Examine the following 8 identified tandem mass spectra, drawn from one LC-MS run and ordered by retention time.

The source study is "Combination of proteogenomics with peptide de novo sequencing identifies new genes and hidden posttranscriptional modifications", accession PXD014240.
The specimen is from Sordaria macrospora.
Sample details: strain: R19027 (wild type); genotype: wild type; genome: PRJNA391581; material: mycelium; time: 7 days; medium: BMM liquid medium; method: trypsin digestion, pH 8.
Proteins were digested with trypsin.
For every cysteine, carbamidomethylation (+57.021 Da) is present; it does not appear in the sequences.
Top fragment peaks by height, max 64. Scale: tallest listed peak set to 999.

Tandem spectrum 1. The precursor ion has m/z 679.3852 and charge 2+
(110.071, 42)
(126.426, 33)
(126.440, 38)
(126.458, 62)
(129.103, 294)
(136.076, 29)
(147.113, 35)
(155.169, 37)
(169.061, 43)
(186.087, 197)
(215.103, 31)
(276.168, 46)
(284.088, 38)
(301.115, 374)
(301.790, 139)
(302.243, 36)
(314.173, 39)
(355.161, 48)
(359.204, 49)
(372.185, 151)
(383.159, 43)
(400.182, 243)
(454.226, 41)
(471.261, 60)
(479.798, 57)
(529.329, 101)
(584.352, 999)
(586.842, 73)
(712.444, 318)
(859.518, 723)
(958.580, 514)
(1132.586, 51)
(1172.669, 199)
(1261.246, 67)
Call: GQDVVFKPKPSR
How sure: confident
Backbone bonds with an ion: 7 of 11
Taxon: Sordaria macrospora
Neutral mass: 1356.756 Da
Residues the ladder does not order: G1-Q2, P8-K9, P10-R12
Annotation: b_2-NH3 169.061, b_2 186.087, DV internal 215.103, FK internal 276.168, b_3-NH3 284.088, b_3 301.115, DVV internal 314.173, y_3 359.204, a_4 372.185, b_4-NH3 383.159, b_4 400.182, y_8++ 479.798, y_9++ 529.329, y_5 584.352, y_10++ 586.842, y_6 712.444, y_7 859.518, y_8 958.580, y_10 1172.669

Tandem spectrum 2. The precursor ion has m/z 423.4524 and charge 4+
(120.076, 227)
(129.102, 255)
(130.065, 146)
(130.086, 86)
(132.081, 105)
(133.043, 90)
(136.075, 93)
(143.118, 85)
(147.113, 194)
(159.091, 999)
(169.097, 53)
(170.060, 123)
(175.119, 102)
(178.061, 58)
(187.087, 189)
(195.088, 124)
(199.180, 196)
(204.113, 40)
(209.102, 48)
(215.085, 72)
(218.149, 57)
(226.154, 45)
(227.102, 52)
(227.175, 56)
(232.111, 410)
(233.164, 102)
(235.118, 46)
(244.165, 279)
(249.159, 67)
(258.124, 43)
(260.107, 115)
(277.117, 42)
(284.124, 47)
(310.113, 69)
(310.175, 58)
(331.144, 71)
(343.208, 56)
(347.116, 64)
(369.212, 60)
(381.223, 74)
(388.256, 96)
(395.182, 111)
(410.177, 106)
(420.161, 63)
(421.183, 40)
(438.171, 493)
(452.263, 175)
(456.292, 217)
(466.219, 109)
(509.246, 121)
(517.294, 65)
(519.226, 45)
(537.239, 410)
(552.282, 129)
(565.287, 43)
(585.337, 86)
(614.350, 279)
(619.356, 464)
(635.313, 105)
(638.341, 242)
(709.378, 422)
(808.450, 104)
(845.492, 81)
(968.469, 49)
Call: GHDGAVWCVAWAHPK
How sure: confident
Backbone bonds with an ion: 12 of 14
Taxon: Sordaria macrospora
Neutral mass: 1689.780 Da
Residues the ladder does not order: G1-H2, G4-A5
Annotation: y_1-H2O 129.102, y_1-NH3 130.086, imm C(cam) 133.043, y_1 147.113, imm W 159.091, b_2 195.088, AH internal 209.102, y_2-H2O 226.154, CV-CO internal 232.111, HP internal 235.118, y_2 244.165, AW internal 258.124, CV internal 260.107, b_3 310.113, CVA internal 331.144, WC internal 347.116, y_3 381.223, WAH internal 395.182, a_5 410.177, b_5-H2O 420.161, b_5 438.171, y_4 452.263, AWAH internal 466.219, a_6 509.246, b_6-H2O 519.226, b_6 537.239, y_5 638.341, y_6 709.378, y_7 808.450, y_8 968.469
Likely interfering peptide: KFEFTPEGIAK/3 at m/z 422.90, with y_2 218.149, y_4 388.256, y_5 517.294, b_4 552.282, y_6 614.350

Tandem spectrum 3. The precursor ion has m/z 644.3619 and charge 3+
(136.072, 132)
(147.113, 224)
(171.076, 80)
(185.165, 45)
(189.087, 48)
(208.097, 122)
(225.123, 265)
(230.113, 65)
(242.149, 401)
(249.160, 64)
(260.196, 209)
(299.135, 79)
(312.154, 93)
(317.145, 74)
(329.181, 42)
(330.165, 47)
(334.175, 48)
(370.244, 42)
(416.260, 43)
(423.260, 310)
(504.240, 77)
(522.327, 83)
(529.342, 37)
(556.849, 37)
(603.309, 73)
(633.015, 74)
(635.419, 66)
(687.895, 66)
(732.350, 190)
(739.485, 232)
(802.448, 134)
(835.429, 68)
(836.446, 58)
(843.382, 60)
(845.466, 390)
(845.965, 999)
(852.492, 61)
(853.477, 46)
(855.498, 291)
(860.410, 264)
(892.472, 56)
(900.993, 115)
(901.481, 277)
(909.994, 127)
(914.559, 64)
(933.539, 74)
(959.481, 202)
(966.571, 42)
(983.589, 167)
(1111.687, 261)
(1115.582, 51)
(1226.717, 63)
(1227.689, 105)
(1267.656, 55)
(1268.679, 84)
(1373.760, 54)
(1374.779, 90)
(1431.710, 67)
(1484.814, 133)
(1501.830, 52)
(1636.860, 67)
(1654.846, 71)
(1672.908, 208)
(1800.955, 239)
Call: LQSTQFDKKGYLVYLK
How sure: confident
Backbone bonds with an ion: 12 of 15
Taxon: Sordaria macrospora
Neutral mass: 1930.064 Da
Residues the ladder does not order: L1-Q2, Q5-F6, G10-Y11
Annotation: y_1 147.113, ST-H2O internal 171.076, ST internal 189.087, b_2-NH3 225.123, TQ internal 230.113, b_2 242.149, y_2 260.196, QST-H2O internal 299.135, b_3-NH3 312.154, QST internal 317.145, b_3 329.181, GYL internal 334.175, y_3 423.260, y_4 522.327, y_5 635.419, b_14++ 836.446, y_14++ 845.466, y_7 855.498, y_8-NH3 966.571, y_8 983.589, y_9 1111.687, b_10-H2O 1115.582, y_10 1226.717, y_12-NH3 1484.814, y_12 1501.830, b_14-NH3 1654.846, y_14-NH3 1672.908, y_15-NH3 1800.955
Likely interfering peptide: ESIVQEVAEER/2 at m/z 644.82, with b_3 330.165, y_4 504.240, y_5 603.309, y_6 732.350, y_7 860.410, y_8 959.481

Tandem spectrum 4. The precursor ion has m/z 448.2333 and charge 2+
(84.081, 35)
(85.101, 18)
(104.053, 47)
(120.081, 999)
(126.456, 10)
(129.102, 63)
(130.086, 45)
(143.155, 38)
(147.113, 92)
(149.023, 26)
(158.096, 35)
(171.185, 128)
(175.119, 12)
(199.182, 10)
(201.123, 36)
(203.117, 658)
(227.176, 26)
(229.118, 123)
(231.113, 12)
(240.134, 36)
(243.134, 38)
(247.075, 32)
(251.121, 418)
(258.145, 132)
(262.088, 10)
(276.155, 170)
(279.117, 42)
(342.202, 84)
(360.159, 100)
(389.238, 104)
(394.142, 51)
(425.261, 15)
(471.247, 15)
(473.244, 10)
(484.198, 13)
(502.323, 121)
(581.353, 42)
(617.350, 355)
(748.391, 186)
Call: FMDLLEK
How sure: confident
Backbone bonds with an ion: 6 of 6
Taxon: Sordaria macrospora
Neutral mass: 894.452 Da
Residues the ladder does not order: none
Annotation: imm K-NH3 84.081, imm M 104.053, imm F 120.081, y_1-H2O 129.102, y_1-NH3 130.086, y_1 147.113, LL-CO internal 199.182, DL-CO internal 201.123, LL internal 227.176, DL internal 229.118, LE internal 243.134, MD internal 247.075, a_2 251.121, y_2-H2O 258.145, y_2 276.155, b_2 279.117, DLL internal 342.202, MDL internal 360.159, y_3 389.238, b_3 394.142, DLLE internal 471.247, MDLL internal 473.244, y_4 502.323, y_5 617.350, y_6 748.391

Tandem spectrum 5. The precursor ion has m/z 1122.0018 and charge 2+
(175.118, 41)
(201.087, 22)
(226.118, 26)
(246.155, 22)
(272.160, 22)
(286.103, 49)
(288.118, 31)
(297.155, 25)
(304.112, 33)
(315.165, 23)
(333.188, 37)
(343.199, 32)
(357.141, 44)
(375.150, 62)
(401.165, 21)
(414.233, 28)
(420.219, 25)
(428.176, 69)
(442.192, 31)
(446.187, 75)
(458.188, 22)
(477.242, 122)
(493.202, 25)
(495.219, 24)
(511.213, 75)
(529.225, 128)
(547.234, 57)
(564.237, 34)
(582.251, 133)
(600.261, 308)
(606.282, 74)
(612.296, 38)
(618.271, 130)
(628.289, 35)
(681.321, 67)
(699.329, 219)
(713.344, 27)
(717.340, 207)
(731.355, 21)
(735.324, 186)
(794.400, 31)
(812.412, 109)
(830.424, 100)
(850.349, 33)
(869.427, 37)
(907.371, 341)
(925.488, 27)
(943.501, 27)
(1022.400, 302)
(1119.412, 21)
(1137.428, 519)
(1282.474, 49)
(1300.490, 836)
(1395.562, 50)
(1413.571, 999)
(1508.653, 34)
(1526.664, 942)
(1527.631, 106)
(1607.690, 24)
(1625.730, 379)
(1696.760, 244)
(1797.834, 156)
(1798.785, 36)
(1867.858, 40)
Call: SSEAATAVILYDDGDEEGSSAR
How sure: confident
Backbone bonds with an ion: 19 of 21
Taxon: Sordaria macrospora
Neutral mass: 2241.989 Da
Residues the ladder does not order: S1-E3
Annotation: y_1 175.118, EA internal 201.087, y_2 246.155, TAV internal 272.160, b_3-H2O 286.103, SEA internal 288.118, b_3 304.112, AATA internal 315.165, y_3 333.188, ATAV internal 343.199, b_4-H2O 357.141, b_4 375.150, y_4 420.219, b_5-H2O 428.176, b_5 446.187, y_5 477.242, b_6-H2O 529.225, b_6 547.234, b_7-H2O 600.261, y_6 606.282, b_7 618.271, b_8-H2O 699.329, b_8 717.340, y_7 735.324, b_9-H2O 812.412, b_9 830.424, y_8 850.349, y_9 907.371, b_10-H2O 925.488, b_10 943.501, y_10 1022.400, y_11-H2O 1119.412, y_11 1137.428, y_12-H2O 1282.474, y_12 1300.490, y_13-H2O 1395.562, y_13 1413.571, y_14 1526.664, y_15 1625.730, y_16 1696.760

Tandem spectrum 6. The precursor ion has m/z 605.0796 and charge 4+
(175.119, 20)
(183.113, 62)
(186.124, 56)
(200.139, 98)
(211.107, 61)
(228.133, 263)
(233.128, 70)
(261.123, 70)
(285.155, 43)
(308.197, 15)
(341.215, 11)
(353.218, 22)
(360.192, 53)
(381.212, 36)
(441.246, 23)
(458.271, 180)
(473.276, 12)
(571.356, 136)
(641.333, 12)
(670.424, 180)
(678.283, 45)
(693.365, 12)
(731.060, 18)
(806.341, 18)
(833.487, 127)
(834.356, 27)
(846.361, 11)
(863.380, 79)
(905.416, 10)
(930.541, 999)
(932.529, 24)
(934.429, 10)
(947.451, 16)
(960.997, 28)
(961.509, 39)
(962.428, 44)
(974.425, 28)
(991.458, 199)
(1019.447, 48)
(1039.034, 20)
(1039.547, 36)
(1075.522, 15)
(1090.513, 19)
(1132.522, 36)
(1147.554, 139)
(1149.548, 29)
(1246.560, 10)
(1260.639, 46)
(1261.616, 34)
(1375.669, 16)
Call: INLGVGAYRDDQGKPYVLPSVR
How sure: fairly confident
Backbone bonds with an ion: 9 of 21
Taxon: Sordaria macrospora
Neutral mass: 2416.289 Da
Residues the ladder does not order: I1-N2, G4-V5, G6-K14, P19-V21
Annotation: y_1 175.119, GK internal 186.124, a_2 200.139, b_2-NH3 211.107, b_2 228.133, PY-CO internal 233.128, PY internal 261.123, NLG internal 285.155, b_3 341.215, PYV internal 360.192, b_4-NH3 381.212, y_4-NH3 441.246, y_4 458.271, PYVL internal 473.276, y_5 571.356, y_6 670.424, y_7 833.487, y_8 930.541, y_17++ 960.997, y_19++ 1039.034

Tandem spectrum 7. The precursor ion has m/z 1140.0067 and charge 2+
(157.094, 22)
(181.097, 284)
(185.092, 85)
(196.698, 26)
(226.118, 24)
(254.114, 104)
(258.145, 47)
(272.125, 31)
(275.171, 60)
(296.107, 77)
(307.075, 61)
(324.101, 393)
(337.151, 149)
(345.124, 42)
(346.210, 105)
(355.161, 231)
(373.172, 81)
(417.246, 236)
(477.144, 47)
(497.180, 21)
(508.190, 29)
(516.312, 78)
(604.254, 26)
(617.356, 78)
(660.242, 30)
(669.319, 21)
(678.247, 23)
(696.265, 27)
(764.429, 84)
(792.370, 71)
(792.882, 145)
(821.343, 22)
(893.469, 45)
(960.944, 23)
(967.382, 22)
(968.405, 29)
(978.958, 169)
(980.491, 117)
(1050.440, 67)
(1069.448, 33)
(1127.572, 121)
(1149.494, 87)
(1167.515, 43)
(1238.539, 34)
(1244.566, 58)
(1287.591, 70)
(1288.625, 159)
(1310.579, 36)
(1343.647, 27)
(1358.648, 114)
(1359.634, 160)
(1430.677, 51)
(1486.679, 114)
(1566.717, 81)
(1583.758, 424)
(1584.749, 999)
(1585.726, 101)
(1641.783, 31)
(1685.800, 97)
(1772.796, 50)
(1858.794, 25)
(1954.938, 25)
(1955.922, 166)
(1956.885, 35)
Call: YCPSSTPGAACFSEFTVAAQK
How sure: confident
Backbone bonds with an ion: 15 of 20
Taxon: Sordaria macrospora
Neutral mass: 2277.999 Da
Residues the ladder does not order: Y1-C2, P3-S4, S5-T6, G8-A9, Q20-K21
Annotation: PS internal 185.092, PGA internal 226.118, PSS-H2O internal 254.114, y_2-NH3 258.145, PSS internal 272.125, y_2 275.171, a_2 296.107, b_2 324.101, CPS internal 345.124, y_3 346.210, PSST internal 373.172, y_4 417.246, b_4 508.190, y_5 516.312, PGAACF internal 604.254, y_6 617.356, b_6-H2O 678.247, b_6 696.265, y_7 764.429, y_15++ 792.370, y_8 893.469, y_9 980.491, y_10 1127.572, y_11 1287.591, y_12 1358.648, y_14 1486.679, y_15-NH3 1566.717, y_15 1583.758, y_19 1955.922

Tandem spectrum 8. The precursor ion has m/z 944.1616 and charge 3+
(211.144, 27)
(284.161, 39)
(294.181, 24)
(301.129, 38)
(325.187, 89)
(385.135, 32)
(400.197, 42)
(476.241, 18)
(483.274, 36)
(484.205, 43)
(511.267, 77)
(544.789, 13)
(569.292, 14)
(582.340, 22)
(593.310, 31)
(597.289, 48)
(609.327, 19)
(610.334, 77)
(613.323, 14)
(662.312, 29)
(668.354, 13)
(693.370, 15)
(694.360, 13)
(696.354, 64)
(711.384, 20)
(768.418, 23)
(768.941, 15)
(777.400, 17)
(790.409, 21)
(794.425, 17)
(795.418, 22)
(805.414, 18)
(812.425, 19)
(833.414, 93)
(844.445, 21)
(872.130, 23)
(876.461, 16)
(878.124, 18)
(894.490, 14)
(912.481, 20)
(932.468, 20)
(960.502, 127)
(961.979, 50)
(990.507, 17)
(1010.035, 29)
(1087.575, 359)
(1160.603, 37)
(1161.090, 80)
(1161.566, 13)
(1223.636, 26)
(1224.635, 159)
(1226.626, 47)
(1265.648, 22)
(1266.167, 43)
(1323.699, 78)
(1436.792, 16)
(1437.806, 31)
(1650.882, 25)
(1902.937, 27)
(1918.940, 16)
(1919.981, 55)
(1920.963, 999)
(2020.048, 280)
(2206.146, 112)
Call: VTTPINWVPGDDVIVHPSIKGEEATR
How sure: fairly confident
Backbone bonds with an ion: 12 of 25
Taxon: Sordaria macrospora
Neutral mass: 2829.463 Da
Residues the ladder does not order: V1-W7, P9-D11, S18-I19, G21-E22, E23-R26
Annotation: b_3-H2O 284.161, PIN internal 325.187, PGDD internal 385.135, NWV internal 400.197, y_4 476.241, PGDDV internal 484.205, PINW internal 511.267, PGDDVI internal 597.289, b_6-NH3 609.327, PINWV internal 610.334, y_6 662.312, y_14++ 768.418, y_7 790.409, b_7-H2O 794.425, b_7-NH3 795.418, b_7 812.425, b_17-NH3++ 912.481, y_18++ 960.502, y_9 990.507, y_19++ 1010.035, y_10 1087.575, y_11 1224.635, y_12 1323.699, y_13 1436.792, y_15 1650.882, y_18-NH3 1902.937, y_18 1919.981